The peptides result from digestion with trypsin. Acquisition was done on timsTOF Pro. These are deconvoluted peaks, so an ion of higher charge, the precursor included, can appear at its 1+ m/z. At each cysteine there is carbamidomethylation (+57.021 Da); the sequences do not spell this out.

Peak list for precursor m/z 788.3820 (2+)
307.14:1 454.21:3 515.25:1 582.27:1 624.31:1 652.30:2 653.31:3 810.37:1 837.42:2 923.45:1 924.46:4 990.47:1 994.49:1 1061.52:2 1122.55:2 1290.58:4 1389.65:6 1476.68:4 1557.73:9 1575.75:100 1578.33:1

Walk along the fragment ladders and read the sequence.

The 2+ precursor at m/z 788.3820 corresponds to a neutral mass of 1574.749 Da.

y series (read from the C-terminus; start 19.018, water plus a proton):
y2 307.14: +288.12 = a gap that fits C(+57.02) + K (order open)
y3 454.21: +147.07 = F
y4 582.27: +128.06 = Q
y5 653.31: +71.04 = A
y7 837.42: +184.11 = a gap that fits A + L/I (order open)
y8 924.46: +87.04 = S
y9 1061.52: +137.06 = H
y11 1290.58: +229.06 = a gap that fits D + N (order open)
y12 1389.65: +99.07 = V
y13 1476.68: +87.03 = S
Step from the final y ion to the whole peptide (MH+): 99.08 = V

b ions in order from the N-terminus, measured from a proton (1.007):
b? 515.25: +514.24 = an unresolved gap
b? 652.30: +137.05 = H
b? 810.37: +158.07 = a gap that fits A + S, or G + T (order open)
b? 923.45: +113.08 = L/I
b? 994.49: +71.04 = A
b? 1122.55: +128.06 = Q
From the end of the b ladder to the whole peptide (MH+, less water): 435.20 = an unresolved gap

Across the two ladders, b 810.37 to the complement of y 837.42: 71.03 = A

Partial sequence: VSV<gap 229.06>HSALAQF<gap 288.12>. Any L could be I.

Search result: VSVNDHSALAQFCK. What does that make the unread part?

229.06 Da is ND, whose residues add up to 229.070.
288.12 Da is C[+57.0215]K, whose residues add up to 288.126.
The peptide's calculated mass is 1574.751 Da.

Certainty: secure, 99%
Fragment matches: 307.14 y2, 454.21 y3, 515.25 b5, 582.27 y4, 624.31 a6, 652.30 b6, 653.31 y5, 810.37 b8, 837.42 y7, 923.45 b9, 924.46 y8, 994.49 b10, 1061.52 y9, 1122.55 b11, 1290.58 y11, 1389.65 y12, 1476.68 y13, 1575.75 prec